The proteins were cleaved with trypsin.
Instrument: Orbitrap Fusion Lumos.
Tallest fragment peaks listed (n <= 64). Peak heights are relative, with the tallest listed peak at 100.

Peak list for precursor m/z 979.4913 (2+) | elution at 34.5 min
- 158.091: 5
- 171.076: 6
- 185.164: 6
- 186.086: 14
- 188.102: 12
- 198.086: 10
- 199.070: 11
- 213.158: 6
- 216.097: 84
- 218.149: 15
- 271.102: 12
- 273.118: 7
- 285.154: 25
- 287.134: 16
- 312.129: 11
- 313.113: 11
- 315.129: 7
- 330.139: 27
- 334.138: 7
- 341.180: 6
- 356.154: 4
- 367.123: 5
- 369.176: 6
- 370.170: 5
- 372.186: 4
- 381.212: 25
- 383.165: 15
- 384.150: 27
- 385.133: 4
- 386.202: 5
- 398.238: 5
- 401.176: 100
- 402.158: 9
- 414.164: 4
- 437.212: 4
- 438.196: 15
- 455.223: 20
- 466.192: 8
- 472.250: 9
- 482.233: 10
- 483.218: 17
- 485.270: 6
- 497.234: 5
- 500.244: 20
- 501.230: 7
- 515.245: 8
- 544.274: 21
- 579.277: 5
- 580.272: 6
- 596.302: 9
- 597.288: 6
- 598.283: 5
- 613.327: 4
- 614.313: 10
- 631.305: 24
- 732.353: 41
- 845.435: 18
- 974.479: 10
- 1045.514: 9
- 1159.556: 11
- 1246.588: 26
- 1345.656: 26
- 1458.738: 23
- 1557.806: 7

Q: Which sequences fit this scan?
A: NTNAVIVSNAEITSYYAK, probability 99%

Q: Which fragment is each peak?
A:
ion	m/z
y2 +AK	218.149
y3 +Y	381.212
y4 +Y	544.274
y5 +S	631.305
y6 +T	732.353
y7 +I	845.435
y8 +E	974.479
y9 +A	1045.514
y10 +N	1159.556
y11 +S	1246.588
y12 +V	1345.656
y13 +I	1458.738
y14 +V	1557.806
b2 +NT	216.097
b3 +N	330.139
b4 +A	401.176
b5 +V	500.244
b6 +I	613.327
b2-H2O	198.086
b2-NH3	199.070
b3-H2O	312.129
b3-NH3	313.113
b4-H2O	383.165
b4-NH3	384.150
b5-H2O	482.233
b5-NH3	483.218
b6-NH3	596.302
a2	188.102
a5	472.250
int(NA-CO)	158.091
int(VI-CO)	185.164
int(NA)	186.086
int(VI)	213.158
int(SNA)	273.118
int(NAV)	285.154
int(TNA)	287.134
int(NAE)	315.129
int(VSNA)	372.186
int(TNAV)	386.202
int(NAVI)	398.238
int(SNAE)	402.158
int(SYY)	414.164

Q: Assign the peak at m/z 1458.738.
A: m/z 1458.738 is due to y13, that is, the last 13 residues (IVSNAEITSYYAK), charge 1+.

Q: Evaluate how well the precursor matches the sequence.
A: The mass error is -5.7 ppm, as the calculated m/z is 979.4969.

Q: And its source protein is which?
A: UPF0173 metal-dependent hydrolase Fjoh_2786 (Fjoh_2786, A5FG55), residues 64 to 81.

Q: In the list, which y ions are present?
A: y2, y3, y4, y5, y6, y7, y8, y9, y10, y11, y12, y13 and y14.